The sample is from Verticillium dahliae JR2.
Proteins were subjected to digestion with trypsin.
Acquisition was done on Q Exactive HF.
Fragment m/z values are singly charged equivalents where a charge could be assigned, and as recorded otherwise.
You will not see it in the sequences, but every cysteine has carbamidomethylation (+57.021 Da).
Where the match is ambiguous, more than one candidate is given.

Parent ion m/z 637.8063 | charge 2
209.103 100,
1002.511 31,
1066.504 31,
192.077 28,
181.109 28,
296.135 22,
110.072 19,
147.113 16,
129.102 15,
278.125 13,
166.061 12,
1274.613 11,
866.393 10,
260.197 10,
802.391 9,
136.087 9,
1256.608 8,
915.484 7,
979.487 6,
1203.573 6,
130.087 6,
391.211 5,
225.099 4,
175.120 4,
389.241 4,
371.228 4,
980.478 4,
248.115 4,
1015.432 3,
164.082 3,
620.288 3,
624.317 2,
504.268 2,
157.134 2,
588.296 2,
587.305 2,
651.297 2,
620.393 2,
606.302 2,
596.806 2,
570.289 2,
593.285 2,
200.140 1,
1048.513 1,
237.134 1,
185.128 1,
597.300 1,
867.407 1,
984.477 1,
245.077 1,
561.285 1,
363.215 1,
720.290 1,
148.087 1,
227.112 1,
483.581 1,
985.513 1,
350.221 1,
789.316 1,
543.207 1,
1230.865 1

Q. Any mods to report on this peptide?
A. Yes. Mods: oxidation on M7.

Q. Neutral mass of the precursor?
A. It comes to 1273.598 Da, via (m/z − 1.00728) × 2.

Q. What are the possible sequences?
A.
- AHSISQM[+15.9949]DELK, 0.99

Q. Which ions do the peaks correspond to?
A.
110.072  Imm-H
129.102  y1-H2O
130.087  y1-NH3
147.113  y1
181.109  a2
209.103  b2
225.099  int. HS
245.077  int. DE
260.197  y2
278.125  b3-H2O
296.135  b3
371.228  y3-H2O
389.241  y3
391.211  b4-H2O
504.268  y4
587.305  y5-CH4SO
593.285  y10-H2O^2+
606.302  b6-H2O
624.317  b6
651.297  y5
802.391  y7-CH4SO
866.393  y7
915.484  y8-CH4SO
979.487  y8
1002.511  y9-CH4SO
1015.432  b9
1048.513  y9-H2O
1066.504  y9
1203.573  y10
1274.613  precursor

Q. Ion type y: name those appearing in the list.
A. y1, y2, y3, y4, y5, y7, y8, y9 and y10.

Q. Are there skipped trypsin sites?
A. No missed cleavages.